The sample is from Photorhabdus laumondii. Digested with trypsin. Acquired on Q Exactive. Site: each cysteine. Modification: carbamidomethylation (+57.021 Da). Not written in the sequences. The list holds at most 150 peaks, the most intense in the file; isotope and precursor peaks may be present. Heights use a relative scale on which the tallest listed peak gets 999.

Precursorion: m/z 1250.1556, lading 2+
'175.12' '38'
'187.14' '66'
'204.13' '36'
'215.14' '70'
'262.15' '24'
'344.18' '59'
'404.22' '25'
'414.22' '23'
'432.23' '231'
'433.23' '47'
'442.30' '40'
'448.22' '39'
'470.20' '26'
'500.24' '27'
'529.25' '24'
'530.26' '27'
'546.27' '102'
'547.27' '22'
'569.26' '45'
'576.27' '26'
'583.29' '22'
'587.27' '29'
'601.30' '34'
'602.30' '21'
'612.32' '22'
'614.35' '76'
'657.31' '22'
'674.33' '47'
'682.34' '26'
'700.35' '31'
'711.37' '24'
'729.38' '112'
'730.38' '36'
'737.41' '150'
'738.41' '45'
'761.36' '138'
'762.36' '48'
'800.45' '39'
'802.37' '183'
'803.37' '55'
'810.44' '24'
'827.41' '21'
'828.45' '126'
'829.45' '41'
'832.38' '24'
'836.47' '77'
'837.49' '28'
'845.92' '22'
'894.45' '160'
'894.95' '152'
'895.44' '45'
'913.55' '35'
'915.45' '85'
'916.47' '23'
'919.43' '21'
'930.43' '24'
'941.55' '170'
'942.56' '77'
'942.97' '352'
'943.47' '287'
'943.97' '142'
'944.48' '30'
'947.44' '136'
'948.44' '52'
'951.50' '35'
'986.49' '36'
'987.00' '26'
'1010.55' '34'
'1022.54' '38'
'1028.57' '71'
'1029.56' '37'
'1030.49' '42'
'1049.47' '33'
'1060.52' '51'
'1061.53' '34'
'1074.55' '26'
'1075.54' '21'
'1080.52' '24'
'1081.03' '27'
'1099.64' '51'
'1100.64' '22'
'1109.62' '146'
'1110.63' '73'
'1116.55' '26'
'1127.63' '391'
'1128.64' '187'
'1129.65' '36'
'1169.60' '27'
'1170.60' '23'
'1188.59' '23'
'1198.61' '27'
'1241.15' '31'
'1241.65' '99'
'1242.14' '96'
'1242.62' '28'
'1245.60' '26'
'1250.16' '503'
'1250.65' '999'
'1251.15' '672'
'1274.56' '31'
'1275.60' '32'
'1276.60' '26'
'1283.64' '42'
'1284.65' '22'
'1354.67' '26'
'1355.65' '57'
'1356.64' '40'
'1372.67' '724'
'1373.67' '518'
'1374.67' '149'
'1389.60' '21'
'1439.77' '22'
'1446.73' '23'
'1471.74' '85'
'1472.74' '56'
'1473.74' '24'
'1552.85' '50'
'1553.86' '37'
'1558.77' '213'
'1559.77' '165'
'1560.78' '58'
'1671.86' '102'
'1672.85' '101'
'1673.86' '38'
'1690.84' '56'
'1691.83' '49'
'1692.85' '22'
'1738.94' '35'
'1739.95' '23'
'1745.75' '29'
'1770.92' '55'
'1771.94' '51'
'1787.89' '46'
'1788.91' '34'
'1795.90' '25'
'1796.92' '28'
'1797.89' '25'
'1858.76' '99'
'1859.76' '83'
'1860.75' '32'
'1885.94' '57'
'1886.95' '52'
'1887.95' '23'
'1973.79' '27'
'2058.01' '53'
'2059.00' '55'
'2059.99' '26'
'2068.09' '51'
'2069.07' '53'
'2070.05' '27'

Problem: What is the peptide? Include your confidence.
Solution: KLSIGDDVISVPSQIWSQNPMGK, 99%

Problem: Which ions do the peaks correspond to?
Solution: 1250.65 precursor++ isotope, 1372.67 y12+, 1251.15 precursor++ 2nd isotope, 1373.67 y12+ isotope, 1250.16 precursor++, 1127.63 b11+, 432.23 y4+, 1558.77 y14+, 1128.64 b11+ isotope, 1559.77 y14+ isotope, 1374.67 y12+ 2nd isotope, 1109.62 b11-H2O+, 761.36 y7+, 947.44 y8+, 828.45 b8+, 729.38 b7+, 546.27 y5+, 1671.86 y15+, 1672.85 y15+ isotope, 1241.65 precursor-NH3++, 1242.14 precursor-NH3++ isotope, 1471.74 y13+, 614.35 b6+, 1110.63 b11-H2O+ isotope, 1028.57 b10+, 1560.78 y14+ 2nd isotope, 1355.65 y12-NH3+, 1885.94 y17+, 1472.74 y13+ isotope, 2059.00 y19+ isotope, 1770.92 y16+, 2069.07 b19+ isotope, 2058.01 y19+, 1886.95 y17+ isotope, 948.44 y8+ isotope, 2068.09 b19+, 1060.52 y9+, 1099.64 a11+, 1771.94 y16+ isotope, 1552.85 b15+, 762.36 y7+ isotope, 674.33 y6+, 433.23 y4+ isotope, 829.45 b8+ isotope, 1356.64 y12-NH3+ isotope, 442.30 b4+, 800.45 a8+, 1673.86 y15+ 2nd isotope, 1553.86 b15+ isotope, 1029.56 b10+ isotope, 204.13 y2+, 1129.65 b11+ 2nd isotope, 730.38 b7+ isotope, 1738.94 b16+, 1061.53 y9+ isotope, 1010.55 b10-H2O+, 1241.15 precursor-H2O++, 2070.05 b19+ 2nd isotope, 2059.99 y19+ 2nd isotope, 1354.67 y12-H2O+, 1074.55 b20-NH3++, 711.37 b7-H2O+, 1473.74 y13+ 2nd isotope, 810.44 b8-H2O+, 529.25 y5-NH3+, 1188.59 y10+, 1739.95 b16+ isotope, 414.22 y4-H2O+, 1887.95 y17+ 2nd isotope, 657.31 y6-NH3+, 1100.64 a11+ isotope, 1439.77 b14+, 612.32 int(PSQIW), 547.27 y5+ isotope

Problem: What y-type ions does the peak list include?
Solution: y2, y4, y5, y6, y7, y8, y9, y10, y12, y13, y14, y15, y16, y17 and y19.

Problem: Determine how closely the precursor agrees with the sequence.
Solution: By calculation the m/z is 1250.1492, which means an error of +5.1 ppm.